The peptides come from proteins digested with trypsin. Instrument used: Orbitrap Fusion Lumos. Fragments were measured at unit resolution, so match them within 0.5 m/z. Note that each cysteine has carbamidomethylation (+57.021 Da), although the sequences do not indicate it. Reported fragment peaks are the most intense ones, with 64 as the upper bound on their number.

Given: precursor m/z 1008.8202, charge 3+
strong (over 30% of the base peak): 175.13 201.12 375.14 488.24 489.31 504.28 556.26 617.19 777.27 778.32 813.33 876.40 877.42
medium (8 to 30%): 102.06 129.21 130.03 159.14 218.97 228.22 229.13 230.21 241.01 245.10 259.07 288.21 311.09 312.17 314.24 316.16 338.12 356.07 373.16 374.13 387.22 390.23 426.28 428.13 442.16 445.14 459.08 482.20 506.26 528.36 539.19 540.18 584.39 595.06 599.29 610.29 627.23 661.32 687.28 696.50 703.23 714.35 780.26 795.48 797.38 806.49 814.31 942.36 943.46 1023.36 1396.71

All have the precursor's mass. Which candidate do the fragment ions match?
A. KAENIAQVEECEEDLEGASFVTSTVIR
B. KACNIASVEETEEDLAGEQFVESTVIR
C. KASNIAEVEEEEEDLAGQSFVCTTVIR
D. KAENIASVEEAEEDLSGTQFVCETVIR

Pick D, KAENIASVEEAEEDLSGTQFVCETVIR. Match counts for b and y ions: 10 for A, 7 for B, 10 for C and 16 for D.

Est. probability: 99%
Explained peaks: {"y1": 175.13, "y2": 288.21, "b3-H2O": 311.09, "b3-NH3": 312.17, "b6^2+": 314.24, "y3": 387.22, "y4": 488.24, "b5-NH3": 539.19, "b5": 556.26, "y5-H2O or a6": 599.29, "b6-NH3": 610.29, "y5": 617.19, "b6": 627.23, "b7": 714.35, "y6": 777.27, "y6 iso1": 778.32, "b8 or y14^2+": 813.33, "y7": 876.40, "b9": 942.36, "y8": 1023.36, "y12": 1396.71}